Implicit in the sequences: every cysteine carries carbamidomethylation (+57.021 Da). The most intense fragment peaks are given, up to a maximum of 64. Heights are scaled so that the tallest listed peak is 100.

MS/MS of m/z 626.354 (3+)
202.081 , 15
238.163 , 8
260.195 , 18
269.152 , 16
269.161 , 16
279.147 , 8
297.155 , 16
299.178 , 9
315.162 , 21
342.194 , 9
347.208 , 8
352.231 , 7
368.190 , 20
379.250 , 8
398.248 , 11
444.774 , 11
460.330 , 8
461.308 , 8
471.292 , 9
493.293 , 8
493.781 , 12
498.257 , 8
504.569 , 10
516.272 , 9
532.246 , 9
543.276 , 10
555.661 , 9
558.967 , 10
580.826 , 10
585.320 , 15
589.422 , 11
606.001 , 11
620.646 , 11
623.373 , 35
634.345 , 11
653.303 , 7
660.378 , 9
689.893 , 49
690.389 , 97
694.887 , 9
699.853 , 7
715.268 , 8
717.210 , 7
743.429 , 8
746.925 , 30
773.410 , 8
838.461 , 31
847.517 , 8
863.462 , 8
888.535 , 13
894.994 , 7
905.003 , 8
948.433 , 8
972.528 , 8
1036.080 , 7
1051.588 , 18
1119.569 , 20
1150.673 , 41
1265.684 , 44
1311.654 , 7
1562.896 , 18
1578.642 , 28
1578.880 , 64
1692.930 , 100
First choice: ALNSIIDVYHKYSLIK (99%)
Theoretical neutral mass: 1876.0458 Da | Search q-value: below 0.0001 | Source protein: Protein S100-A8 (S100A8, P05109) | Location: 8-23 | Species: Homo sapiens | Residues whose order the peaks leave open: A1-L2, S4-I5, H10-K11, Y12-L14, I15-K16
Fragment ions: 202.08 int. NS | 260.20 y2 | 368.19 b4-H2O | 444.77 y7++ | 623.37 y5 | 689.89 y11++ | 838.46 y14-NH3++ | 888.54 y7 | 894.99 y15-NH3++ | 1051.59 y8 | 1150.67 y9 | 1265.68 y10 | 1578.88 y13 | 1692.93 y14

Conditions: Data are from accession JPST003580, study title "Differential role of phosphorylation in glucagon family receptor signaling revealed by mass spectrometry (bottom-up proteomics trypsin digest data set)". Taxon: Homo sapiens. Sample conditions: strain: FreeStyle 293-F; material: cells; treatment: glucagon (1-29); dose: 1 µM; time: 10 min. Peptides were produced with trypsin as the protease.